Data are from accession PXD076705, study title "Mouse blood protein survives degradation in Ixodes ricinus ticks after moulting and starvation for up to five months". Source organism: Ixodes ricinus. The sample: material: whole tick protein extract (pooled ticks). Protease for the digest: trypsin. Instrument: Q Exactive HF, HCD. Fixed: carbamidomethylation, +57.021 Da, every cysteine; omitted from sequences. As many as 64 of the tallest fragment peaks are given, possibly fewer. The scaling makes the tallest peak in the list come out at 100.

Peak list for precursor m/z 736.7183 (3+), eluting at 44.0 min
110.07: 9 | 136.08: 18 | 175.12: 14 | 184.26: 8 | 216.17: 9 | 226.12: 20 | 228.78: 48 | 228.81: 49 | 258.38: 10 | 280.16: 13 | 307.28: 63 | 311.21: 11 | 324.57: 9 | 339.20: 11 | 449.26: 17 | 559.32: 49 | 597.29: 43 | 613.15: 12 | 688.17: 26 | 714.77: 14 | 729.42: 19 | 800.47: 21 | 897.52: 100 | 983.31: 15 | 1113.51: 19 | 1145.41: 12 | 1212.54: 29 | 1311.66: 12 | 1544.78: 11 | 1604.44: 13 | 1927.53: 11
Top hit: GPGALEYHSSGGVVPAGIPSVTR
Estimated confidence: 0.90
Not ruled out: none
Calculated mass: 2207.1335 Da | Mass error: -0.2 ppm | Intensity explained: 43% | Backbone bonds with an ion: 6 of 22 | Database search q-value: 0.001 | Neutral mass: 2207.133 Da
Fragment matches:
ion	m/z
Imm-H	110.07
Imm-Y	136.08
y1+	175.12
int PGA	226.12
y5++	280.16
int PGAL	339.20
y9++	449.26
y5+	559.32
y7+	729.42
y8+	800.47
y9+	897.52
b12+	1113.51